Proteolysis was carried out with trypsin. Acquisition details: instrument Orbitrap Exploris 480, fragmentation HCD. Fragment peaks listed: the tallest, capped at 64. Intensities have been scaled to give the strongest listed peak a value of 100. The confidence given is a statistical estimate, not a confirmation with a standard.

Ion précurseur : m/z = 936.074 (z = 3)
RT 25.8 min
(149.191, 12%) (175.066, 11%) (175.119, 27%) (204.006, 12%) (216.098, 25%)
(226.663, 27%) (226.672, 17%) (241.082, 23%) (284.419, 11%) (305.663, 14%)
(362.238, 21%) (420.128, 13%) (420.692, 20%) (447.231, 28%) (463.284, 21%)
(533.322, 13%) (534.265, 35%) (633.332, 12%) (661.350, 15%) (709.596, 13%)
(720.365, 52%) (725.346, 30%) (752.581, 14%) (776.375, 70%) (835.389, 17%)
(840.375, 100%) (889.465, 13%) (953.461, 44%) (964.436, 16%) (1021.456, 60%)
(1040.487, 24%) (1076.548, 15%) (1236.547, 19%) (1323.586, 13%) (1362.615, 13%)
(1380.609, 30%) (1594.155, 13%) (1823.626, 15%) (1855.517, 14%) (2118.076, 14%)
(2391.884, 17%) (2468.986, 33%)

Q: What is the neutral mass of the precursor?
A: 2805.200 Da, found by subtracting 1.00728 from the m/z and multiplying the difference by 3.

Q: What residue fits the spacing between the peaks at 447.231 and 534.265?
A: The gap comes to 87.034. The residue that fits is serine (S), residue mass 87.032.

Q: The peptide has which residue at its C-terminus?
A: Arginine (R).

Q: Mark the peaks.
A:
- y1, 175.119
- y4, 447.231
- y5, 534.265
- y6, 633.332
- y7, 720.365
- y8, 835.389
- y9, 964.436
- y10, 1021.456
- y12, 1236.547
- y13, 1323.586
- y14, 1380.609
- b1, 362.238
- b2, 463.284
- b4, 725.346
- b5, 840.375
- b6, 953.461
- b7, 1040.487
- b4-CH4SO, 661.350
- b5-CH4SO, 776.375
- b6-CH4SO, 889.465
- internal SQ, 216.098

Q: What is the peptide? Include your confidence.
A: [+304.2071]-GTM[+15.9949]DDISQEEGSSQGEDSVSGSQR (0.99)

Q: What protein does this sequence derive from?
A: Structural maintenance of chromosomes protein 1A (SMC1A, Q14683), residues 945 to 968.

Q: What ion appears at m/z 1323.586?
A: Assignment for m/z 1323.586: y13, i.e. the last 13 residues (SSQGEDSVSGSQR), charge 1+.

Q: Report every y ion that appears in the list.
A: y1, y4, y5, y6, y7, y8, y9, y10, y12, y13 and y14.

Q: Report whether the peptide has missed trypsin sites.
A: Missed cleavages: none.